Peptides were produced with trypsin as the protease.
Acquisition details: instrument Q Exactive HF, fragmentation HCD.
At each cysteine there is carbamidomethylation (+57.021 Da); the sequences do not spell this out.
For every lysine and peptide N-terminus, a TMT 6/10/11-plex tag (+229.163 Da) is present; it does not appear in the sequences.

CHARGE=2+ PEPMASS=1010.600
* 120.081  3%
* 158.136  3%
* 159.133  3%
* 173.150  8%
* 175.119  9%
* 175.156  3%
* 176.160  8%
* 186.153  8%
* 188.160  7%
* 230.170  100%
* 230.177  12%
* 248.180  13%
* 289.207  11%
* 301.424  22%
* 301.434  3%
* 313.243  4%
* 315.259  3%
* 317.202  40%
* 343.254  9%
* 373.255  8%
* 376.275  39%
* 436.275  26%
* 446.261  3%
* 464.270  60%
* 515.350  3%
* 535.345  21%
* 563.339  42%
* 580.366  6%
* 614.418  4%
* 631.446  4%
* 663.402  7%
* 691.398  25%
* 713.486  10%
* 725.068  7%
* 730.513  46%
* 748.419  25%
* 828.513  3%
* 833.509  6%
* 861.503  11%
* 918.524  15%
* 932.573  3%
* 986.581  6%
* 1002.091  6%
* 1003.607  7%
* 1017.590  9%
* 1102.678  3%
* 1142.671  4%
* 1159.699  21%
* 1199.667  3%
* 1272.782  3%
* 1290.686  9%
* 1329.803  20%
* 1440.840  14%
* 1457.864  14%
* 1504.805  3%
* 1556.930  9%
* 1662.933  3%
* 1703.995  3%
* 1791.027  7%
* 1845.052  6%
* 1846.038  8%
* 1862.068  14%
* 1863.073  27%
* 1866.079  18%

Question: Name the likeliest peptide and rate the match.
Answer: SFVQGLGVASDVVRK (0.99)

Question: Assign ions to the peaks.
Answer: 230.170 = whole tag, 464.270 = b2, 730.513 = y4, 563.339 = b3, 317.202 = b1, 376.275 = y1, 436.275 = a2, 691.398 = b4, 748.419 = b5, 1159.699 = y9, 535.345 = a3, 1329.803 = y11, 918.524 = b7, 1457.864 = y12, 1440.840 = y12-NH3, 861.503 = b6, 289.207 = a1, 713.486 = y4-NH3, 1290.686 = b11, 1017.590 = b8, 1556.930 = y13, 1003.607 = y7, 663.402 = a4, 986.581 = y7-NH3, 833.509 = a6, 1002.091 = precursor-NH3++, 1142.671 = y9-NH3, 614.418 = y3-NH3, 631.446 = y3, 446.261 = b2-H2O, 1272.782 = y10, 932.573 = y6, 828.513 = y5-NH3, 515.350 = y2-NH3, 1703.995 = y14, 1102.678 = y8, 120.081 = F immonium

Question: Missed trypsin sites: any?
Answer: The peptide has 1, after R14.

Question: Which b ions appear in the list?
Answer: b1, b2, b3, b4, b5, b6, b7, b8 and b11.

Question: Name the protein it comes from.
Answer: Glypican-1 (Gpc1, Q9QZF2), residues 221 to 235.